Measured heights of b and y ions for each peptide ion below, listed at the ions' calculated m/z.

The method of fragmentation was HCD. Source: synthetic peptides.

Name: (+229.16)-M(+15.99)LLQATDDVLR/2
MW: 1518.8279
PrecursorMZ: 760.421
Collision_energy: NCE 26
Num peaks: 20
175.119 46 y1
288.203 6 y2
377.206 31 b1
387.271 100 y3
490.290 21 b2
502.298 80 y4
603.374 27 b3
617.325 6 y5
718.373 14 y6
731.432 23 b4
789.410 22 y7
802.469 11 b5
903.517 4 b6
917.469 32 y8
1018.544 39 b7
1030.553 29 y9
1133.571 55 b8
1143.637 36 y10
1232.639 16 b9
1345.724 20 b10

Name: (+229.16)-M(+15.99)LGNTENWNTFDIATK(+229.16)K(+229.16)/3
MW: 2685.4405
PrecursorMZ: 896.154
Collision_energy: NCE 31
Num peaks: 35
367.270 3 y2^2
376.276 26 y1
377.206 18 b1
417.794 9 y3^2
453.313 24 y4^2
490.290 9 b2
509.855 100 y5^2
547.311 6 b3
567.368 9 y6^2
640.903 15 y7^2
661.354 6 b4
691.426 18 y8^2
733.534 9 y2
748.448 15 y9^2
762.402 3 b5
834.581 26 y3
841.488 15 y10^2
891.444 26 b6
898.509 18 y11^2
905.618 35 y4
963.030 12 y12^2
1005.487 24 b7
1013.554 9 y13^2
1018.703 18 y5
1070.576 6 y14^2
1099.086 24 y15^2
1133.729 26 y6
1155.628 24 y16^2
1156.093 21 b16^2
1191.567 12 b8
1280.798 18 y7
1305.609 6 b9
1381.846 12 y8
1495.888 12 y9
1668.753 12 b12

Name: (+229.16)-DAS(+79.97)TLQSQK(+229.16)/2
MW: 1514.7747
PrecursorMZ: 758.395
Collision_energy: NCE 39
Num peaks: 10
345.197 100 b1
376.276 65 y1
416.234 41 b2
504.334 29 y2
586.300 36 y8^2
591.366 69 y3
719.425 37 y4
832.509 19 y5
925.423 3 b6
933.557 16 y6

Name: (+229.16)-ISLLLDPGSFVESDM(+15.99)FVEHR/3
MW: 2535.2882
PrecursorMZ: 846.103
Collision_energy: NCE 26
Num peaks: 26
175.119 3 y1
312.178 14 y2
343.254 3 b1
417.700 10 y6^2
441.220 15 y3
518.729 9 y8^2
540.289 3 y4
583.251 4 y9^2
632.785 11 y10^2
656.454 14 b4
687.357 4 y5
706.319 11 y11^2
769.539 12 b5
826.872 98 y14^2
834.393 8 y6
884.386 4 y15^2
884.565 100 b6
949.420 8 y7
1036.452 17 y8
1097.528 3 y19^2
1125.672 11 b9
1165.494 27 y9
1264.563 11 y10
1272.740 9 b10
1371.808 8 b11
1500.851 4 b12

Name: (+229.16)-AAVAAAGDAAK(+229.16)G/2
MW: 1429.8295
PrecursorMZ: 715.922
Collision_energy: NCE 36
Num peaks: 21
301.207 67 b1
372.244 100 b2
433.297 37 y2
471.313 97 b3
504.334 23 y3
542.350 74 b4
575.371 99 y4
613.387 64 b5
678.406 42 b11^2
684.424 37 b6
690.398 13 y5
741.446 10 b7
747.420 44 y6
818.457 41 y7
856.473 52 b8
889.494 41 y8
927.510 15 b9
960.531 65 y9
998.547 16 b10
1059.600 20 y10
1130.637 28 y11

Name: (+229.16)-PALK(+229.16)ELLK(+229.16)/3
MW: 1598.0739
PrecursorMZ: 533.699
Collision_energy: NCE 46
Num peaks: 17
327.223 12 b1
376.276 100 y1
398.260 75 b2
434.805 8 b4^2
489.360 58 y2
499.326 48 b5^2
511.344 51 b3
544.876 18 y5^2
555.868 35 b6^2
601.418 28 y6^2
602.444 57 y3
612.410 11 b7^2
636.936 10 y7^2
731.486 57 y4
997.645 9 b5
1088.744 11 y5
1272.865 12 y7

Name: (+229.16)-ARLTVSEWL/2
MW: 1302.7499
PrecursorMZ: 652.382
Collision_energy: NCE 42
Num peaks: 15
132.102 16 y1
301.207 7 b1
318.181 21 y2
336.224 14 b4^2
385.758 9 b5^2
429.274 34 b6^2
457.308 13 b2
493.795 100 b7^2
570.393 2 b3
586.835 19 b8^2
671.440 9 b4
770.509 8 b5
857.541 16 b6
986.583 49 b7
1172.662 1 b8